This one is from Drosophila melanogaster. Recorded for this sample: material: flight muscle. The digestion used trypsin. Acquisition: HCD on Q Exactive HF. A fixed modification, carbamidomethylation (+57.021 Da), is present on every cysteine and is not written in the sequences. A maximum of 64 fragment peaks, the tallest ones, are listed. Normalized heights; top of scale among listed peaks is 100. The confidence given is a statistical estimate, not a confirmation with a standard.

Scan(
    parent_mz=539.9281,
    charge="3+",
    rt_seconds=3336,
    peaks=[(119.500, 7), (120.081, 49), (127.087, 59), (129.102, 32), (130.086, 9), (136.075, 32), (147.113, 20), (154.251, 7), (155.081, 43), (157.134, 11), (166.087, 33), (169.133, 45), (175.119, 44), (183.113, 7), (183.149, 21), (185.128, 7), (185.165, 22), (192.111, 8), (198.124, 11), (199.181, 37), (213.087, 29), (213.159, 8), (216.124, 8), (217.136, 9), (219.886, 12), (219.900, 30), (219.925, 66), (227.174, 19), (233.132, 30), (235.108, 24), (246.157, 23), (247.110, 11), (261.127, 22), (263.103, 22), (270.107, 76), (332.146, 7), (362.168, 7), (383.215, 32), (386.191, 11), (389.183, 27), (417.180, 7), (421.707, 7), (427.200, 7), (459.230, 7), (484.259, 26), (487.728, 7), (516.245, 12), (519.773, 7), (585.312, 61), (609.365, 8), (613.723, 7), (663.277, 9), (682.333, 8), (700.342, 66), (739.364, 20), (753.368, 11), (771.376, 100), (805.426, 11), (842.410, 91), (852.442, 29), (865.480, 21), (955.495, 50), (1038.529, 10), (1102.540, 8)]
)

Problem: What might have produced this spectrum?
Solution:
  GPDFVM[Oxidation]LAADTTHAR	confident, 99%

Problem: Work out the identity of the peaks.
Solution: 771.376 [y7] | 842.410 [y8] | 270.107 [b3] | 700.342 [y6] | 585.312 [y5] | 127.087 [a2] | 955.495 [y9] | 120.081 [F immonium] | 175.119 [y1] | 155.081 [b2] | 383.215 [y3] | 233.132 [int M[Oxidation]L-28] | 213.087 [int PD] | 389.183 [a4] | 484.259 [y4] | 235.108 [int DF-28] | 246.157 [y2] | 261.127 [int M[Oxidation]L] | 263.103 [int DF] | 516.245 [b5] | 247.110 [int VM[Oxidation]] | 753.368 [y7-18] | 157.134 [int LA-28] | 386.191 [y7^2+] | 1038.529 [y10-64] | 663.277 [b6] | 1102.540 [y10] | 192.111 [y3^2+] | 682.333 [y6-18] | 421.707 [y8^2+] | 362.168 [int DFV] | 185.128 [int LA] | 417.180 [b4]

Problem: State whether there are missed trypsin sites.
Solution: No site was missed.

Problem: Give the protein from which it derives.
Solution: Proteasome subunit beta (Prosbeta4, Q9VJJ0), residues 9 to 23.

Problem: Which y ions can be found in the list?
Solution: y1, y2, y3, y4, y5, y6, y7, y8, y9 and y10.

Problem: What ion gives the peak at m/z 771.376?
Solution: m/z 771.376 is labelled y7, which refers to the last 7 residues (ADTTHAR), charge 1+.